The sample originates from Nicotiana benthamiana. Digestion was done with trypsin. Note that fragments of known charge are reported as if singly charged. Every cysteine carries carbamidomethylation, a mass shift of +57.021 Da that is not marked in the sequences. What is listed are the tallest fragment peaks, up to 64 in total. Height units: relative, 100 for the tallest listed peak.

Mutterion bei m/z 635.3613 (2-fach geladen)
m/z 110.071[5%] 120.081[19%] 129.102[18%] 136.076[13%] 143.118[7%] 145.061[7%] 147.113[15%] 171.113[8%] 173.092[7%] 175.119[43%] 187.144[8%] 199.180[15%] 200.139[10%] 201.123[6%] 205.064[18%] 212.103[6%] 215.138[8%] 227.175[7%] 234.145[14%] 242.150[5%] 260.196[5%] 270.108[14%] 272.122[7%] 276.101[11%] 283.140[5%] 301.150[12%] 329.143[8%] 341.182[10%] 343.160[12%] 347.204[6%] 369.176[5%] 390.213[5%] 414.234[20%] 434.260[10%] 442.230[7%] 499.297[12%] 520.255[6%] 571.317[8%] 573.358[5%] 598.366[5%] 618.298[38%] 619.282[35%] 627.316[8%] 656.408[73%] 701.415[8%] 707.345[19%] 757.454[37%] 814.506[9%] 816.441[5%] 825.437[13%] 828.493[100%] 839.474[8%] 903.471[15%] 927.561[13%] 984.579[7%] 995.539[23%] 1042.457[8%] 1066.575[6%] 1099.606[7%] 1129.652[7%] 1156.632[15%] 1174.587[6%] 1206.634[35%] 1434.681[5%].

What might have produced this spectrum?
1. LGN(+0.98)GVATPLVTAR [99%]

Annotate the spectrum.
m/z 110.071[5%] [unknown] 120.081[19%] [unknown] 129.102[18%] [unknown] 136.076[13%] [unknown] 143.118[7%] [a2] 145.061[7%] [unknown] 147.113[15%] [unknown] 171.113[8%] [b2] 173.092[7%] [unknown] 175.119[43%] [y1] 187.144[8%] [unknown] 199.180[15%] [unknown] 200.139[10%] [unknown] 201.123[6%] [unknown] 205.064[18%] [unknown] 212.103[6%] [unknown] 215.138[8%] [unknown] 227.175[7%] [unknown] 234.145[14%] [unknown] 242.150[5%] [unknown] 260.196[5%] [unknown] 270.108[14%] [unknown] 272.122[7%] [internal-N(+0.98)GV] 276.101[11%] [unknown] 283.140[5%] [unknown] 301.150[12%] [unknown] 329.143[8%] [internal-GN(+0.98)GV] 341.182[10%] [unknown] 343.160[12%] [b4] 347.204[6%] [y3] 369.176[5%] [unknown] 390.213[5%] [unknown] 414.234[20%] [a5] 434.260[10%] [unknown] 442.230[7%] [b5] 499.297[12%] [unknown] 520.255[6%] [unknown] 571.317[8%] [unknown] 573.358[5%] [unknown] 598.366[5%] [unknown] 618.298[38%] [unknown] 619.282[35%] [unknown] 627.316[8%] [unknown] 656.408[73%] [y6] 701.415[8%] [unknown] 707.345[19%] [unknown] 757.454[37%] [y7] 814.506[9%] [unknown] 816.441[5%] [unknown] 825.437[13%] [unknown] 828.493[100%] [y8] 839.474[8%] [unknown] 903.471[15%] [unknown] 927.561[13%] [y9] 984.579[7%] [y10] 995.539[23%] [unknown] 1042.457[8%] [unknown] 1066.575[6%] [unknown] 1099.606[7%] [y11] 1129.652[7%] [unknown] 1156.632[15%] [y12] 1174.587[6%] [unknown] 1206.634[35%] [unknown] 1434.681[5%] [unknown].

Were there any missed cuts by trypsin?
No missed sites.

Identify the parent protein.
AT-rich interactive domain-containing protein 4 (LOC107763227, A0A1S3XB68, Nicotiana tabacum), residues 490 to 502.

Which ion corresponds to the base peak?
Assignment for m/z 828.493: y8, i.e. the last 8 residues (ATPLVTAR), charge 1+.

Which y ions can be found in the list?
y1, y3, y6, y7, y8, y9, y10, y11 and y12.